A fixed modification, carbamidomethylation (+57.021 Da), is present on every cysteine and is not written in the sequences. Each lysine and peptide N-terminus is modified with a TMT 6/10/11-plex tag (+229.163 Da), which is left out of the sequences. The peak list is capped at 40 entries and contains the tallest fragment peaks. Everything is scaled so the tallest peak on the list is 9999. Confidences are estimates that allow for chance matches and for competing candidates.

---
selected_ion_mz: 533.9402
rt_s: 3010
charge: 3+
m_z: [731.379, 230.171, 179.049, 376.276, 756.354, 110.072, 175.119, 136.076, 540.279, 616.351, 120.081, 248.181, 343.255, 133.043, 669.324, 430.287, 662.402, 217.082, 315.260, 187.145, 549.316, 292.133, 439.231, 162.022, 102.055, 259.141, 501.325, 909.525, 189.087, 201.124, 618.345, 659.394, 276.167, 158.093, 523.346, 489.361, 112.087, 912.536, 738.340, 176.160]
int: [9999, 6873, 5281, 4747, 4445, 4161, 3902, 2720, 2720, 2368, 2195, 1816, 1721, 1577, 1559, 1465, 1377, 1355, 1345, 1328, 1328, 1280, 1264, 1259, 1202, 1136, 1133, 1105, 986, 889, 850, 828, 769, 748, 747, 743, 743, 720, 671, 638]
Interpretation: ISADDISETYTR (0.99)
Molecular formula: C65[13C]4H111N16[15N]O26
Theoretical neutral mass: 1598.7991 Da
Share of listed intensity explained: 61%
Backbone bonds with an ion: 11 of 11
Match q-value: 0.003
Identified fragments:
  731.379 b5
  230.171 whole tag
  756.354 y6
  175.119 y1
  136.076 imm Y
  540.279 y4
  616.351 b4
  343.255 b1
  669.324 y5
  430.287 b2
  217.082 SE internal
  315.260 a1
  439.231 y3
  102.055 imm E
  259.141 y2-NH3
  501.325 b3
  189.087 SE-CO internal
  201.124 IS internal
  276.167 y2
  158.093 y1-NH3
  112.087 imm R-NH3
  738.340 y6-H2O

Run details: The sample was taken from Oreochromis niloticus niloticus. Recorded for this sample: fraction: 5. Enzyme used for proteolysis: trypsin. Data were collected with HCD fragmentation on Q Exactive.